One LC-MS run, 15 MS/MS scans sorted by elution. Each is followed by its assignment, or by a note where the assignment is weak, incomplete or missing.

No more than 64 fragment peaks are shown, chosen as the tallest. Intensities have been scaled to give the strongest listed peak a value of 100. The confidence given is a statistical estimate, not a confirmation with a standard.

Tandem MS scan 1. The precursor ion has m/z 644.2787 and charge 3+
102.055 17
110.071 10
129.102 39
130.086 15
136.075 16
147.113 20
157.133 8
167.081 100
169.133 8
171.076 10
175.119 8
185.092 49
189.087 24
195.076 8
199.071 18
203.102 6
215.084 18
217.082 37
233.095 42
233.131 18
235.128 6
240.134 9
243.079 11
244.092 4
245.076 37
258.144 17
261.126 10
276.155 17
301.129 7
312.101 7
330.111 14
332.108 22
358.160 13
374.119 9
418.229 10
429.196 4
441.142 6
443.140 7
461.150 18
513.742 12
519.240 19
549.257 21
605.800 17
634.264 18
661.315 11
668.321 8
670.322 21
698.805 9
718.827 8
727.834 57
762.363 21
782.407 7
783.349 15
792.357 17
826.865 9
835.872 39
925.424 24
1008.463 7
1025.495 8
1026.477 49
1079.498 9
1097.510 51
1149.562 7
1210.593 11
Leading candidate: unidentified
Observed mass: 1929.814 Da

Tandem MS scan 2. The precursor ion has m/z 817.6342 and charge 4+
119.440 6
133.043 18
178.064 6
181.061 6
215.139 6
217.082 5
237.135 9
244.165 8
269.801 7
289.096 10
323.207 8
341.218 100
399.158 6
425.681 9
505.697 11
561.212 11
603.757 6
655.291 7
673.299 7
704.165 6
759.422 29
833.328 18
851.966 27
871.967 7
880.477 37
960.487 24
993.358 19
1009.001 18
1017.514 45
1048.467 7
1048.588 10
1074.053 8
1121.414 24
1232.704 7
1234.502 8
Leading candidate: VHM(+15.99)TTSC(+57.02)C(+57.02)QINC(+57.02)GGQGDIAIN(+0.98)VQHVKPPK at M+1
Confidence: 40%
Other contenders: VHM(+15.99)TTSC(+57.02)C(+57.02)QIN(+0.98)C(+57.02)GGQGDIAINVQHVKPPK at M+1 - 25%; VHM(+15.99)TTSC(+57.02)C(+57.02)QINC(+57.02)GGQGDIAINVQ(+0.98)HVKPPK at M+1 - 10%; VHM(+15.99)TTSC(+57.02)C(+57.02)QINC(+57.02)GGQ(+0.98)GDIAINVQHVKPPK at M+1 - 10%
Observed mass: 3266.508 Da (M+1 peak)
Peak identities (first sequence):
119.440 6 ?
133.043 18 imm. C(cam)
178.064 6 ?
181.061 6 ?
215.139 6 ?
217.082 5 ?
237.135 9 b_2
244.165 8 y_2
269.801 7 ?
289.096 10 ?
323.207 8 y_3-H2O
341.218 100 y_3
399.158 6 ?
425.681 9 ?
505.697 11 ?
561.212 11 b_9(2+)
603.757 6 ?
655.291 7 b_6-H2O
673.299 7 b_6
704.165 6 ?
759.422 29 ?
833.328 18 b_7
851.966 27 ?
871.967 7 ?
880.477 37 ?
960.487 24 ?
993.358 19 b_8
1009.001 18 ?
1017.514 45 ?
1048.467 7 ?
1048.588 10 ?
1074.053 8 ?
1121.414 24 b_9
1232.704 7 ?
1234.502 8 b_10

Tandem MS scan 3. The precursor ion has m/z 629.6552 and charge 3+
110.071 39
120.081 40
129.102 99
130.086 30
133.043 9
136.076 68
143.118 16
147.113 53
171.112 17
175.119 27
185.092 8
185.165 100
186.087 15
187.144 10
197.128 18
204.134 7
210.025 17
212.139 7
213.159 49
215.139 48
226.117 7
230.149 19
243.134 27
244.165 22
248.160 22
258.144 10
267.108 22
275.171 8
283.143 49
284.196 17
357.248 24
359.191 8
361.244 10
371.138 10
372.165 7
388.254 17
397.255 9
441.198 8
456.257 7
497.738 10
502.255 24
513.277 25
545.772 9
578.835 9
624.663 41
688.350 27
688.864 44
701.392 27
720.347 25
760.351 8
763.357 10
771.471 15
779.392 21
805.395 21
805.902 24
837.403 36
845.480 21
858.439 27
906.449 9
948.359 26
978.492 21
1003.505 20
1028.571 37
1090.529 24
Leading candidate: IVAYHESGHALM(+15.99)AELTK at M+1
Confidence: 90%
Calculated mass: 1884.9404 Da
Intensity explained: 43%
Backbone bonds with an ion: 7 of 16
Observed mass: 1885.944 Da (M+1 peak)
Residues whose order the peaks leave open: I1-V2, H5-H9, A10-E14
Peak identities:
110.071 39 imm. H
120.081 40 ?
129.102 99 y_1-H2O
130.086 30 y_1-NH3
133.043 9 ?
136.076 68 imm. Y
143.118 16 ?
147.113 53 y_1
171.112 17 ?
175.119 27 ?
185.092 8 ?
185.165 100 a_2
186.087 15 ?
187.144 10 ?
197.128 18 ?
204.134 7 ?
210.025 17 ?
212.139 7 ?
213.159 49 b_2
215.139 48 ?
226.117 7 ?
230.149 19 y_2-H2O
243.134 27 ?
244.165 22 ?
248.160 22 y_2
258.144 10 ?
267.108 22 ?
275.171 8 ?
283.143 49 ?
284.196 17 b_3
357.248 24 ?
359.191 8 ?
361.244 10 y_3
371.138 10 ?
372.165 7 int. AYH
388.254 17 ?
397.255 9 ?
441.198 8 ?
456.257 7 ?
497.738 10 b_9(2+)
502.255 24 ?
513.277 25 ?
545.772 9 ?
578.835 9 ?
624.663 41 ?
688.350 27 y_13-CH4SO(2+)
688.864 44 ?
701.392 27 ?
720.347 25 y_13(2+)
760.351 8 ?
763.357 10 b_14(2+)
771.471 15 ?
779.392 21 ?
805.395 21 y_15-CH4SO(2+)
805.902 24 y_15-CH4SO(2+) 13C
837.403 36 y_15(2+)
845.480 21 ?
858.439 27 ?
906.449 9 ?
948.359 26 ?
978.492 21 ?
1003.505 20 ?
1028.571 37 ?
1090.529 24 ?

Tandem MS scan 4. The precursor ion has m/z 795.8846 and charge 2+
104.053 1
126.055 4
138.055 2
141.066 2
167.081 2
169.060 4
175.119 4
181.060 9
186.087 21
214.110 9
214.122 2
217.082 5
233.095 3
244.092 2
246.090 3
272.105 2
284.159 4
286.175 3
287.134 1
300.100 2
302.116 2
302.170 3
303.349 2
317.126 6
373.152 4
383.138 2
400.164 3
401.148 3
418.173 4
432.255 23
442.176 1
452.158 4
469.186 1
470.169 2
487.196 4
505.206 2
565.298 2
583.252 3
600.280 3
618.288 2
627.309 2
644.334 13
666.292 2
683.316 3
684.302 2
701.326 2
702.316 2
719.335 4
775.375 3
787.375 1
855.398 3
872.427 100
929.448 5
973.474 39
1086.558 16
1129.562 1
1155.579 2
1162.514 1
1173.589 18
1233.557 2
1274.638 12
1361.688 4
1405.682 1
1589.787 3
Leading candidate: no peptide assigned
Observed mass: 1589.755 Da

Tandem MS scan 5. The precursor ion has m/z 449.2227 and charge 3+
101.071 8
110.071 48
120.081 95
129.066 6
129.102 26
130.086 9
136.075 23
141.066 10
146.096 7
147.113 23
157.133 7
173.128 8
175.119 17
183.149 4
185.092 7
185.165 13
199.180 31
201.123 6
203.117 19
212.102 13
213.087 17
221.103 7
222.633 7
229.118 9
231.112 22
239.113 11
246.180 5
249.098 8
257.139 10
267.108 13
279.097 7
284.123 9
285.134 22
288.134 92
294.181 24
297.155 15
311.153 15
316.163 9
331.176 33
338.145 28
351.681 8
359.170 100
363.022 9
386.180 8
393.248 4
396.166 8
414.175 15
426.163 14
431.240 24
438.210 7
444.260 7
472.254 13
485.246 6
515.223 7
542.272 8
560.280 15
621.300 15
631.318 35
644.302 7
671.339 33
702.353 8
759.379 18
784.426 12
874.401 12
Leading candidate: (+26.02)-FGGAIDGAAEHFK
Confidence: 90%
Calculated mass: 1344.6462 Da
Intensity explained: 72%
Backbone bonds with an ion: 11 of 12
Observed mass: 1344.646 Da
Residues whose order the peaks leave open: F1-G2
Peak identities:
101.071 8 int. GA-CO
110.071 48 imm. H
120.081 95 imm. F
129.066 6 int. GA
129.102 26 y_1-H2O
130.086 9 y_1-NH3
136.075 23 ?
141.066 10 ?
146.096 7 a_1
147.113 23 y_1
157.133 7 ?
173.128 8 ?
175.119 17 ?
183.149 4 ?
185.092 7 ?
185.165 13 ?
199.180 31 ?
201.123 6 int. ID-CO
203.117 19 a_2
212.102 13 ?
213.087 17 ?
221.103 7 ?
222.633 7 ?
229.118 9 int. ID
231.112 22 b_2
239.113 11 int. EH-CO
246.180 5 ?
249.098 8 int. EH-H2O
257.139 10 int. HF-CO
267.108 13 int. EH
279.097 7 ?
284.123 9 ?
285.134 22 int. HF
288.134 92 b_3
294.181 24 y_2
297.155 15 ?
311.153 15 ?
316.163 9 y_5(2+)
331.176 33 a_4
338.145 28 int. AEH
351.681 8 y_6(2+)
359.170 100 b_4
363.022 9 ?
386.180 8 ?
393.248 4 ?
396.166 8 int. EHF-H2O
414.175 15 int. EHF
426.163 14 ?
431.240 24 y_3
438.210 7 ?
444.260 7 a_5
472.254 13 b_5
485.246 6 y_9-H2O(2+)
515.223 7 ?
542.272 8 y_4-H2O
560.280 15 y_4
621.300 15 ?
631.318 35 y_5
644.302 7 b_7
671.339 33 ?
702.353 8 y_6
759.379 18 y_7
784.426 12 ?
874.401 12 y_8

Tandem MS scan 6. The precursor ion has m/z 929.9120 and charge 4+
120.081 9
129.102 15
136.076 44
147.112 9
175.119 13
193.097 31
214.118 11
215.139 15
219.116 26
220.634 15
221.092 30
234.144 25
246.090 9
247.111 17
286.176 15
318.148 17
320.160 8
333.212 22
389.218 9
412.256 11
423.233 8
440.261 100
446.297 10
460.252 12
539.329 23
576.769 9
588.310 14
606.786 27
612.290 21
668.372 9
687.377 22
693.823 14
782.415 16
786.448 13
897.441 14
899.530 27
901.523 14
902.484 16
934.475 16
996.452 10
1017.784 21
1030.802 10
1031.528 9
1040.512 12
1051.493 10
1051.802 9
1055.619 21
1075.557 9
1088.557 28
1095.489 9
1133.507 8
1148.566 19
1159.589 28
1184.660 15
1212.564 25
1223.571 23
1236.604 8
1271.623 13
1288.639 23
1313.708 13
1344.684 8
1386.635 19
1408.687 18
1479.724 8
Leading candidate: GYVDMMSDELAFTEC(+57.02)DPYKAPVPAMDNEVPPAR at M+1
Confidence: 90%
Calculated mass: 3714.6350 Da
Intensity explained: 31%
Backbone bonds with an ion: 8 of 32
Observed mass: 3715.619 Da (M+1 peak)
Residues whose order the peaks leave open: G1-Y2, D4-M25, P30-A32
Peak identities:
120.081 9 imm. F
129.102 15 ?
136.076 44 imm. Y
147.112 9 ?
175.119 13 y_1
193.097 31 a_2
214.118 11 ?
215.139 15 ?
219.116 26 ?
220.634 15 y_4(2+)
221.092 30 b_2
234.144 25 ?
246.090 9 ?
247.111 17 ?
286.176 15 ?
318.148 17 ?
320.160 8 b_3
333.212 22 ?
389.218 9 int. PYK
412.256 11 ?
423.233 8 y_4-NH3
440.261 100 y_4
446.297 10 ?
460.252 12 int. PYKA
539.329 23 y_5
576.769 9 ?
588.310 14 ?
606.786 27 ?
612.290 21 ?
668.372 9 y_6
687.377 22 ?
693.823 14 ?
782.415 16 y_7
786.448 13 ?
897.441 14 y_8
899.530 27 ?
901.523 14 ?
902.484 16 ?
934.475 16 ?
996.452 10 ?
1017.784 21 ?
1030.802 10 ?
1031.528 9 ?
1040.512 12 ?
1051.493 10 ?
1051.802 9 ?
1055.619 21 ?
1075.557 9 ?
1088.557 28 ?
1095.489 9 ?
1133.507 8 ?
1148.566 19 ?
1159.589 28 ?
1184.660 15 ?
1212.564 25 ?
1223.571 23 ?
1236.604 8 ?
1271.623 13 ?
1288.639 23 ?
1313.708 13 ?
1344.684 8 ?
1386.635 19 ?
1408.687 18 ?
1479.724 8 ?

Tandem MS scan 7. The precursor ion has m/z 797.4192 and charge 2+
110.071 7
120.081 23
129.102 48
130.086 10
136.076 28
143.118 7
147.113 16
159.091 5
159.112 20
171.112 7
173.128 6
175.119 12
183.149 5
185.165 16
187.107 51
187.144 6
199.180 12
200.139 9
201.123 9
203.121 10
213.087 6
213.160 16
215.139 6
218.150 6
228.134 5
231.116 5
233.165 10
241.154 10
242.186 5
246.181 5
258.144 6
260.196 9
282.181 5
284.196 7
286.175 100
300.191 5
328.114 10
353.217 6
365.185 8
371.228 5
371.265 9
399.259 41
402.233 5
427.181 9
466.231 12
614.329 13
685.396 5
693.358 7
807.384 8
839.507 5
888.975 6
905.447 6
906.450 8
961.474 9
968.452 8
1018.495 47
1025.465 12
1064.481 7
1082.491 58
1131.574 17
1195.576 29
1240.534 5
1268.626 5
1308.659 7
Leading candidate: SVVIIGGGW(+31.99)GGLTM(+15.99)AK
Confidence: 85%
Calculated mass: 1592.8232 Da
Intensity explained: 70%
Backbone bonds with an ion: 11 of 15
Observed mass: 1592.824 Da
Residues whose order the peaks leave open: S1-V2, G8-W9, G10-L12
Peak identities:
110.071 7 ?
120.081 23 ?
129.102 48 y_1-H2O
130.086 10 y_1-NH3
136.076 28 ?
143.118 7 int. IG-CO
147.113 16 y_1
159.091 5 imm. W
159.112 20 a_2
171.112 7 int. IG
173.128 6 ?
175.119 12 ?
183.149 5 ?
185.165 16 int. VI-CO
187.107 51 b_2
187.144 6 int. LT-CO
199.180 12 ?
200.139 9 y_2-H2O
201.123 9 y_2-NH3
203.121 10 ?
213.087 6 ?
213.160 16 int. VI
215.139 6 int. LT
218.150 6 y_2
228.134 5 int. IGG
231.116 5 ?
233.165 10 ?
241.154 10 ?
242.186 5 ?
246.181 5 ?
258.144 6 ?
260.196 9 ?
282.181 5 ?
284.196 7 int. IIG
286.175 100 b_3
300.191 5 ?
328.114 10 ?
353.217 6 ?
365.185 8 y_3
371.228 5 ?
371.265 9 a_4
399.259 41 b_4
402.233 5 y_4-CH4SO
427.181 9 ?
466.231 12 y_4
614.329 13 ?
685.396 5 ?
693.358 7 y_7
807.384 8 ?
839.507 5 ?
888.975 6 ?
905.447 6 ?
906.450 8 ?
961.474 9 y_10-CH4SO
968.452 8 y_9
1018.495 47 y_11-CH4SO
1025.465 12 y_10
1064.481 7 y_11-H2O
1082.491 58 y_11
1131.574 17 y_12-CH4SO
1195.576 29 y_12
1240.534 5 ?
1268.626 5 ?
1308.659 7 y_13

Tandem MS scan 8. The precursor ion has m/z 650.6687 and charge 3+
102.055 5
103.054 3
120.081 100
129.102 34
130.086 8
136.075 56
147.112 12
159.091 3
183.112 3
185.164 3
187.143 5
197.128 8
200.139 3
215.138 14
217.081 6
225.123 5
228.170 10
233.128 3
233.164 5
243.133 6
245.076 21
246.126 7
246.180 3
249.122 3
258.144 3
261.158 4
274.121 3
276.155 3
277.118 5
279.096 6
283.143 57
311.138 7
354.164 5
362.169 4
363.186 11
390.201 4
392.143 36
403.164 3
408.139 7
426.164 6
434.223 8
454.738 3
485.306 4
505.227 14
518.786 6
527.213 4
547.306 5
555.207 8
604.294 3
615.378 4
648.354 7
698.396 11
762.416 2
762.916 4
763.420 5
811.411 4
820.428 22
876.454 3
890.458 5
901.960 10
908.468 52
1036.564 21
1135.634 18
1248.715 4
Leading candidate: FYDEFIVKPYTITS(+27.99)AK
Confidence: 45%
Other contenders: FYDEFIVKPYTIT(+27.99)SAK - 45%
Observed mass: 1948.984 Da
Peak identities (first sequence):
102.055 5 imm. E
103.054 3 ?
120.081 100 imm. F
129.102 34 y_1-H2O
130.086 8 y_1-NH3
136.075 56 imm. Y
147.112 12 y_1
159.091 3 ?
183.112 3 ?
185.164 3 ?
187.143 5 int. TI-CO
197.128 8 int. TI-H2O
200.139 3 y_2-H2O
215.138 14 int. TI
217.081 6 int. TS(+27.99)
225.123 5 ?
228.170 10 int. VK
233.128 3 ?
233.164 5 int. FI-CO
243.133 6 ?
245.076 21 int. DE
246.126 7 ?
246.180 3 ?
249.122 3 int. EF-CO
258.144 3 ?
261.158 4 int. FI
274.121 3 ?
276.155 3 ?
277.118 5 int. EF
279.096 6 int. YD
283.143 57 a_2
311.138 7 b_2
354.164 5 ?
362.169 4 int. PYT
363.186 11 ?
390.201 4 int. EFI
392.143 36 int. DEF
403.164 3 ?
408.139 7 int. YDE
426.164 6 b_3
434.223 8 y_4
454.738 3 y_8(2+)
485.306 4 ?
505.227 14 int. DEFI
518.786 6 y_9(2+)
527.213 4 a_4
547.306 5 y_5
555.207 8 b_4
604.294 3 ?
615.378 4 ?
648.354 7 y_6
698.396 11 y_12(2+)
762.416 2 ?
762.916 4 y_13(2+)
763.420 5 y_13(2+) 13C
811.411 4 y_7
820.428 22 y_14(2+)
876.454 3 ?
890.458 5 y_8-H2O
901.960 10 y_15(2+)
908.468 52 y_8
1036.564 21 y_9
1135.634 18 y_10
1248.715 4 y_11

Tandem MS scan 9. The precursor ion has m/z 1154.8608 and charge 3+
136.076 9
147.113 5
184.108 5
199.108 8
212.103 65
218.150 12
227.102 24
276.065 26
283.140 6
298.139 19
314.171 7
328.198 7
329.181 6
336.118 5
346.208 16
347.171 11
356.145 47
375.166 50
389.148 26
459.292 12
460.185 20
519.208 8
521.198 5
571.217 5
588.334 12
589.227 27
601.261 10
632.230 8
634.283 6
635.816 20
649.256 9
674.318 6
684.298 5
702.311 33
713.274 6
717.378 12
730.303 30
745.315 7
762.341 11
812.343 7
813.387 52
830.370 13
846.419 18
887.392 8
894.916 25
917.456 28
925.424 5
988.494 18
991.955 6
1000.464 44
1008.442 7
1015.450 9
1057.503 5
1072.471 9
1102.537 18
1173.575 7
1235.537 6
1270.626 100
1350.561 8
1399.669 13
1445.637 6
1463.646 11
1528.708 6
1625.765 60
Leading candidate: unidentified
Observed mass: 3461.561 Da

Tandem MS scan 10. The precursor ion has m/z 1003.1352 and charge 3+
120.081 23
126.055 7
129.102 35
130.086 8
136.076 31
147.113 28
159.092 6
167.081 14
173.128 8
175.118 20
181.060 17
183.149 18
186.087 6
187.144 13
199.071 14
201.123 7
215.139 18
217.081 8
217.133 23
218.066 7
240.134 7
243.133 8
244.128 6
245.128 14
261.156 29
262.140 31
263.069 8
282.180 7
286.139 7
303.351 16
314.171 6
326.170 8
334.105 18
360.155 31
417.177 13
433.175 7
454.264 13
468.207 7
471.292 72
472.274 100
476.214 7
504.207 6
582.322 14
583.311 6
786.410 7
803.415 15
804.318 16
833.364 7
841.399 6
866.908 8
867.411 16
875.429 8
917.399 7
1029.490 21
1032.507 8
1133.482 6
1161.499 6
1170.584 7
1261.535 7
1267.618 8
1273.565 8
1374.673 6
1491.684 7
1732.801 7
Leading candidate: M(+15.99)DAVDAGQIEGGLPFDGSSIENWQPIN(+0.98)K at M+2
Confidence: 80%
Other contenders: M(+15.99)DAVDAGQIEGGLPFDGSSIENWQ(+0.98)PINK at M+2 - 5%
Observed mass: 3006.384 Da (M+2 peak)
Peak identities (first sequence):
120.081 23 imm. F
126.055 7 ?
129.102 35 y_1-H2O
130.086 8 y_1-NH3
136.076 31 ?
147.113 28 y_1
159.092 6 imm. W
167.081 14 ?
173.128 8 ?
175.118 20 ?
181.060 17 ?
183.149 18 ?
186.087 6 ?
187.144 13 ?
199.071 14 b_2-CH4SO
201.123 7 ?
215.139 18 ?
217.081 8 ?
217.133 23 ?
218.066 7 ?
240.134 7 ?
243.133 8 ?
244.128 6 y_2-H2O
245.128 14 ?
261.156 29 ?
262.140 31 y_2
263.069 8 b_2
282.180 7 ?
286.139 7 int. DAV
303.351 16 ?
314.171 6 ?
326.170 8 int. PIN(+0.98)
334.105 18 b_3
360.155 31 int. PFD
417.177 13 int. PFDG
433.175 7 b_4
454.264 13 y_4-H2O
468.207 7 ?
471.292 72 ?
472.274 100 y_4
476.214 7 ?
504.207 6 int. PFDGS
582.322 14 ?
583.311 6 y_5-NH3
786.410 7 y_6
803.415 15 ?
804.318 16 b_8
833.364 7 ?
841.399 6 ?
866.908 8 y_15(2+)
867.411 16 y_15(2+) 13C
875.429 8 ?
917.399 7 b_9
1029.490 21 y_8
1032.507 8 ?
1133.482 6 ?
1161.499 6 ?
1170.584 7 ?
1261.535 7 ?
1267.618 8 ?
1273.565 8 b_13
1374.673 6 ?
1491.684 7 ?
1732.801 7 y_15

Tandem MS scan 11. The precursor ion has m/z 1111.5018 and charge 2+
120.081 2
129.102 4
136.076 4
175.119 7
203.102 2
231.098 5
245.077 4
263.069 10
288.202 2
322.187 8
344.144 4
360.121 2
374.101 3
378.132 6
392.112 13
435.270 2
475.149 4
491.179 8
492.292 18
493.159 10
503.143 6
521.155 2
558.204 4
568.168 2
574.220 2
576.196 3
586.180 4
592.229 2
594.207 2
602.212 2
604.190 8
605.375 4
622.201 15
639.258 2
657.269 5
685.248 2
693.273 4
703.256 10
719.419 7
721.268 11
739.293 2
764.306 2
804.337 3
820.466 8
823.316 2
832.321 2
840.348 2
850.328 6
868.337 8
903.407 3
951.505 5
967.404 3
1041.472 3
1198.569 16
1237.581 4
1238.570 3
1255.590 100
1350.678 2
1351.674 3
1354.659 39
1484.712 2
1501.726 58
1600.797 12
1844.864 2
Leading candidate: TEMDEVFIGSC(+57.02)MTNIGLFR at M+2
Confidence: 90%
Calculated mass: 2219.0061 Da
Intensity explained: 39%
Backbone bonds with an ion: 11 of 18
Observed mass: 2220.989 Da (M+2 peak)
Residues whose order the peaks leave open: T1-E2, M3-I8, S10-C11
Peak identities:
120.081 2 imm. F
129.102 4 ?
136.076 4 ?
175.119 7 y_1
203.102 2 a_2
231.098 5 b_2
245.077 4 ?
263.069 10 ?
288.202 2 ?
322.187 8 y_2
344.144 4 int. DEV
360.121 2 ?
374.101 3 ?
378.132 6 ?
392.112 13 ?
435.270 2 y_3
475.149 4 ?
491.179 8 ?
492.292 18 y_4
493.159 10 ?
503.143 6 ?
521.155 2 ?
558.204 4 ?
568.168 2 ?
574.220 2 ?
576.196 3 ?
586.180 4 ?
592.229 2 ?
594.207 2 ?
602.212 2 ?
604.190 8 ?
605.375 4 y_5
622.201 15 ?
639.258 2 ?
657.269 5 ?
685.248 2 ?
693.273 4 ?
703.256 10 ?
719.419 7 y_6
721.268 11 ?
739.293 2 ?
764.306 2 ?
804.337 3 ?
820.466 8 y_7
823.316 2 ?
832.321 2 ?
840.348 2 ?
850.328 6 ?
868.337 8 ?
903.407 3 ?
951.505 5 y_8
967.404 3 ?
1041.472 3 ?
1198.569 16 y_10
1237.581 4 y_11-H2O
1238.570 3 y_11-NH3
1255.590 100 y_11
1350.678 2 ?
1351.674 3 ?
1354.659 39 ?
1484.712 2 ?
1501.726 58 ?
1600.797 12 ?
1844.864 2 ?

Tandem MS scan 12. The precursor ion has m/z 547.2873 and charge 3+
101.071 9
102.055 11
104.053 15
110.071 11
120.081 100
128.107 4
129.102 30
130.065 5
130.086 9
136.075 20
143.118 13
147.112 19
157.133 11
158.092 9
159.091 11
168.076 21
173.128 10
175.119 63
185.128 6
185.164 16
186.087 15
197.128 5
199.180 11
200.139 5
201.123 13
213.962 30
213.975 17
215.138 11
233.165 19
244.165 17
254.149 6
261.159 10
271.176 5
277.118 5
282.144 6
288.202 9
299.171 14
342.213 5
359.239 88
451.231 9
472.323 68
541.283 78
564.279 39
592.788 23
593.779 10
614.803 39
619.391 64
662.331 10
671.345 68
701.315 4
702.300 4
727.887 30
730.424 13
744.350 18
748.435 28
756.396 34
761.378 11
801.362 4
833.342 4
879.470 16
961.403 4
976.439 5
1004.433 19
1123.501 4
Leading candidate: QGIITPEMEFIAIR with a sodium ion in place of a proton (+21.982 Da) (unlocalised)
Confidence: 45%
Other contenders: QGIITPEMEFIALR plus a sodium ion in place of a proton (+21.982 Da), site not determined - 45%
Observed mass: 1638.840 Da
Peak identities (first sequence):
101.071 9 a_1
102.055 11 imm. E
104.053 15 imm. M
110.071 11 ?
120.081 100 imm. F
128.107 4 ?
129.102 30 ?
130.065 5 ?
130.086 9 ?
136.075 20 ?
143.118 13 ?
147.112 19 ?
157.133 11 int. IA-CO
158.092 9 a_2
159.091 11 ?
168.076 21 b_2-H2O
173.128 10 ?
175.119 63 y_1
185.128 6 int. IA
185.164 16 ?
186.087 15 b_2
197.128 5 int. IT-H2O
199.180 11 ?
200.139 5 ?
201.123 13 ?
213.962 30 ?
213.975 17 ?
215.138 11 int. IT
233.165 19 int. FI-CO
244.165 17 ?
254.149 6 ?
261.159 10 int. FI
271.176 5 a_3
277.118 5 int. EF
282.144 6 b_3-NH3
288.202 9 y_2
299.171 14 b_3
342.213 5 y_3-NH3
359.239 88 y_3
451.231 9 ?
472.323 68 y_4
541.283 78 prec-H2O(3+)
564.279 39 y_9(2+)
592.788 23 ?
593.779 10 ?
614.803 39 y_10(2+)
619.391 64 y_5
662.331 10 ?
671.345 68 y_11(2+)
701.315 4 ?
702.300 4 ?
727.887 30 y_12(2+)
730.424 13 y_6-H2O
744.350 18 b_7-NH3
748.435 28 y_6
756.396 34 y_13(2+)
761.378 11 b_7
801.362 4 ?
833.342 4 ?
879.470 16 y_7
961.403 4 ?
976.439 5 ?
1004.433 19 b_9-NH3
1123.501 4 ?

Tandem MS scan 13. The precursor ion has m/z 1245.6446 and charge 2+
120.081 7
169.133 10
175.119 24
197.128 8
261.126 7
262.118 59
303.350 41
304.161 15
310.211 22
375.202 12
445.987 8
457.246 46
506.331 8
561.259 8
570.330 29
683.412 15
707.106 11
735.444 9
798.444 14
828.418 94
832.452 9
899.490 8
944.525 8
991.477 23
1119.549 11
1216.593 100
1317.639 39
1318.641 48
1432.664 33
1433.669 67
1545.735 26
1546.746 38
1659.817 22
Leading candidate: FNIPVLM(+15.99)LIDTPGAYPGLGAEER at M+1
Confidence: 98%
Calculated mass: 2488.2672 Da
Intensity explained: 78%
Backbone bonds with an ion: 12 of 22
Observed mass: 2489.275 Da (M+1 peak)
Residues whose order the peaks leave open: F1-N2, P4-L8, G13-A14, P16-L18, G19-E21
Peak identities:
120.081 7 imm. F
169.133 10 int. PV-CO
175.119 24 y_1
197.128 8 int. PV
261.126 7 int. LM(+15.99)
262.118 59 b_2
303.350 41 ?
304.161 15 y_2
310.211 22 int. IPV
375.202 12 b_3
445.987 8 ?
457.246 46 int. PVLM(+15.99)
506.331 8 ?
561.259 8 y_5
570.330 29 int. PVLM(+15.99)L
683.412 15 int. PVLM(+15.99)LI
707.106 11 ?
735.444 9 ?
798.444 14 ?
828.418 94 y_8
832.452 9 ?
899.490 8 ?
944.525 8 b_8
991.477 23 y_9
1119.549 11 y_11
1216.593 100 y_12
1317.639 39 y_13
1318.641 48 y_13 13C
1432.664 33 y_14
1433.669 67 y_14 13C
1545.735 26 ?
1546.746 38 ?
1659.817 22 ?

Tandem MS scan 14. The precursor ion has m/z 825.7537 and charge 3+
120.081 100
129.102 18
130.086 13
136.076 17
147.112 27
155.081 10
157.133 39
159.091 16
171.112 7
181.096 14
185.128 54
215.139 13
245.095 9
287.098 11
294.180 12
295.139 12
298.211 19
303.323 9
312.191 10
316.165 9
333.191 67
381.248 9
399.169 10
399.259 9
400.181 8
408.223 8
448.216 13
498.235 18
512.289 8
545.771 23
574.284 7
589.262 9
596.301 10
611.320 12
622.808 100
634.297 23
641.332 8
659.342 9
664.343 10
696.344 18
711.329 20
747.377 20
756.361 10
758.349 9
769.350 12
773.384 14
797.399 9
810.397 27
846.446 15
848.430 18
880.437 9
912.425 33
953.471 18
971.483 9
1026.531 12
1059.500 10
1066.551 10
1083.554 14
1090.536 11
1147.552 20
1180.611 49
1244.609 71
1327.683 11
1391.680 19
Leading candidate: unassigned
Observed mass: 2474.239 Da

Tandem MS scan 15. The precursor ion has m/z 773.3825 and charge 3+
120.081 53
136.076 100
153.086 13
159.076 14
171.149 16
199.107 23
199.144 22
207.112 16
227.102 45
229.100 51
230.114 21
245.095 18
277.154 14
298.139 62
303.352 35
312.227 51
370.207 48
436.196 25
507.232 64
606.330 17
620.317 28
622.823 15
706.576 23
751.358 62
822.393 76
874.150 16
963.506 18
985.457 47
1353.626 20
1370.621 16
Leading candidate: VVLYMPM(+15.99)IPEAAYAMLAC(+57.02)TR at M+2
Confidence: 85%
Other contenders: VVLYM(+15.99)PMIPEAAYAMLAC(+57.02)TR at M+2 - 5%; VVLYMP(+15.99)MIPEAAYAMLAC(+57.02)TR at M+2 - 5%
Calculated mass: 2315.1186 Da
Intensity explained: 74%
Backbone bonds with an ion: 10 of 19
Observed mass: 2317.126 Da (M+2 peak)
Residues whose order the peaks leave open: Y4-M5, P6-I8, P9-A12, C18-R20
Peak identities (first sequence):
120.081 53 ?
136.076 100 imm. Y
153.086 13 ?
159.076 14 ?
171.149 16 a_2
199.107 23 int. PE-CO
199.144 22 b_2
207.112 16 ?
227.102 45 int. PE
229.100 51 int. MP
230.114 21 ?
245.095 18 int. PM(+15.99)
277.154 14 int. LY
298.139 62 int. PEA
303.352 35 ?
312.227 51 b_3
370.207 48 ?
436.196 25 y_3
507.232 64 y_4
606.330 17 b_5
620.317 28 y_5
622.823 15 ?
706.576 23 ?
751.358 62 y_6
822.393 76 y_7
874.150 16 ?
963.506 18 b_8
985.457 47 y_8
1353.626 20 y_12
1370.621 16 ?

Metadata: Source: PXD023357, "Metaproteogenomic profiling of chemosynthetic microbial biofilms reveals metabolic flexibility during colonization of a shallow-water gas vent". Conditions of this sample: organism: microbial mat metagenome (Epsilon- and Gammaproteobacteria); material: filamentous microbial biofilm; setting: shallow-water marine gas vent, about 3 m depth; extract: total protein, Laemmli buffer and urea, in-gel trypsin digest; method: label-free nanoLC-MS/MS, C18, Q Exactive HF, data-dependent acquisition. The peptides come from proteins digested with trypsin.